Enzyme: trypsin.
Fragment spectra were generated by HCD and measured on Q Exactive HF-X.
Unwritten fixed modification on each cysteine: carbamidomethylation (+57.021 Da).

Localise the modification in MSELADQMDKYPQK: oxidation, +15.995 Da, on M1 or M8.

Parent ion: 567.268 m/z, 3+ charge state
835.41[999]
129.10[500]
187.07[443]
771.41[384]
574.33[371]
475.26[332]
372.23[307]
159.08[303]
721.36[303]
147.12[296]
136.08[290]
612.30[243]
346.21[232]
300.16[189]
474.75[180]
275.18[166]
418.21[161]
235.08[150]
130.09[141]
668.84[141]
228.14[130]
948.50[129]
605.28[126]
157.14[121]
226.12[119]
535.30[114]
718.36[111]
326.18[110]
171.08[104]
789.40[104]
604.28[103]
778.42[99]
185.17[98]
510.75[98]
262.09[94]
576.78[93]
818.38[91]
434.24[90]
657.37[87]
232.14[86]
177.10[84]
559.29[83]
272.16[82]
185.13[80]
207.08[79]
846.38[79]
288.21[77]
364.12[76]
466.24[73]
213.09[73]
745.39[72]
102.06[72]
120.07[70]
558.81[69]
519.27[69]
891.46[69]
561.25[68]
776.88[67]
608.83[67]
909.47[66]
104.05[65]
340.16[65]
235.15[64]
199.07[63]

The location is M1: M[Oxidation]SELADQMDKYPQK. The ions b(2) at 235.08, y(10)++ at 612.30 and y(11)++ at 668.84 fit M1 and not M8.

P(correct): 99%
Fragment ions: 147.12 = y(1) | 275.18 = y(2) | 372.23 = y(3) | 535.30 = y(4) | 778.42 = y(6) | 909.47 = y(7) | 519.27 = y(8)++ | 576.78 = y(9)++ | 612.30 = y(10)++ | 668.84 = y(11)++ | 776.88 = y(13)++ | 235.08 = b(2) | 364.12 = b(3) | 129.10 = y(1)-H2O | 130.09 = y(1)-NH3 | 510.75 = y(8)-NH3++ | 171.08 = b(2)-CH4SO | 207.08 = a(2) | 102.06 = Imm-E | 104.05 = Imm-M | 136.08 = Imm-Y
Apparently also in the isolation window: DAINM[Oxidation]VEAGAK, 2+, precursor 567.79. Ions: 187.07 = b(2) | 300.16 = b(3) | 346.21 = y(4) | 475.26 = y(5) | 574.33 = y(6) | 721.36 = y(7) | 835.41 = y(8) | 948.50 = y(9)